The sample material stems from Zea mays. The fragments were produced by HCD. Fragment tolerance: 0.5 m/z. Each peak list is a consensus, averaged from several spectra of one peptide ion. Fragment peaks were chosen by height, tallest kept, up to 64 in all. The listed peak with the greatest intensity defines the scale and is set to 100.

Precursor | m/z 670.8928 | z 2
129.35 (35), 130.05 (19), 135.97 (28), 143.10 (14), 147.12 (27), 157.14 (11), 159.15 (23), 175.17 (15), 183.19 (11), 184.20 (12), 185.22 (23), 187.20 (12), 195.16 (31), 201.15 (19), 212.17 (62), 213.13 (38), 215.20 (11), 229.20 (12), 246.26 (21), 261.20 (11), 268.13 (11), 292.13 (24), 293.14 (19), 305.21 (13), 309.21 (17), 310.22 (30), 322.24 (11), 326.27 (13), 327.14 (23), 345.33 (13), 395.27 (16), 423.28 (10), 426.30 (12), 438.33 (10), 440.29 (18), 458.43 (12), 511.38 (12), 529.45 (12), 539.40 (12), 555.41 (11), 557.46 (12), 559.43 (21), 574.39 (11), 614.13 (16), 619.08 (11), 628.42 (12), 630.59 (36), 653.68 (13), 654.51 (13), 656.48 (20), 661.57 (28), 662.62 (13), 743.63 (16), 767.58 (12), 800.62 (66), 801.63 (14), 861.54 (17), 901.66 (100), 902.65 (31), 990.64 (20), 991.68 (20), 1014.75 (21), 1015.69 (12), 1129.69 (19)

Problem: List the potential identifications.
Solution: NPDITGLATLVVK
Match probability: 0.99

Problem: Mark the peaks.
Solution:
147.12	y(1)
184.20	a(2)
195.16	b(2)-NH3
212.17	b(2)
229.20	y(2)-NH3
246.26	y(2)
309.21	b(3)-H2O
310.22	b(3)-NH3
327.14	b(3)
345.33	y(3)
423.28	b(4)-NH3
440.29	b(4)
458.43	y(4)
559.43	y(5)
614.13	y(12) 2+
630.59	y(6)
743.63	y(7)
800.62	y(8)
801.63	y(8) isotope
901.66	y(9)
902.65	y(9) isotope
1014.75	y(10)
1015.69	y(10) isotope
1129.69	y(11)